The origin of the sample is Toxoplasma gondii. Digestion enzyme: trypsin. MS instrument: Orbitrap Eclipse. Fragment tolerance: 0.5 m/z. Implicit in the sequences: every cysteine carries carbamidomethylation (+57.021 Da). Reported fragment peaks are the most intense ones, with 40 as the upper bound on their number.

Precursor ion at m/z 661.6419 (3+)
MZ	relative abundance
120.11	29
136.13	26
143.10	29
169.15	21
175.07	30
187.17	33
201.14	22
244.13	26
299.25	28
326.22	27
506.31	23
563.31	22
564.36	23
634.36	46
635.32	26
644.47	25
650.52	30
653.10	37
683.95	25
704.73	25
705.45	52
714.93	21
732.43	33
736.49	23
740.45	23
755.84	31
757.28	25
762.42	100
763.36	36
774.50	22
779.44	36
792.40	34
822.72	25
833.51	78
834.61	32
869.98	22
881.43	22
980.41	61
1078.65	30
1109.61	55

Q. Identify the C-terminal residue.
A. K, that is, lysine.

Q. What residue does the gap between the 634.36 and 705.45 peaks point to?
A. The gap amounts to 71.09; the matching residue is alanine (A) at residue mass 71.04.

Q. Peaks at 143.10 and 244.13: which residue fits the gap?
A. Subtraction gives 101.03, which matches the residue mass of threonine (T) (101.05).

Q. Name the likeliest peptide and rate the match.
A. AATPFSGCLSSAAGAATDAEK
Probability correct: 99%
Runners-up: none found

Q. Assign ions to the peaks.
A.
120.11  F immonium
143.10  b2
244.13  b3
563.31  y5
634.36  y6
704.73  y15^2
705.45  y7
762.42  y8
763.36  y8 isotope
792.40  b8
833.51  y9
834.61  y9 isotope
1078.65  y12

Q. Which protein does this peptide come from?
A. Uncharacterized protein (TGME49_292950, A0A125YMU5), residues 305 to 325.

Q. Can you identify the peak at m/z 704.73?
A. m/z 704.73: y15^2, the last 15 residues (GCLSSAAGAATDAEK), charge 2+.

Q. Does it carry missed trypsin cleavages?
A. No site was missed.

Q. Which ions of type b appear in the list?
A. b2, b3 and b8.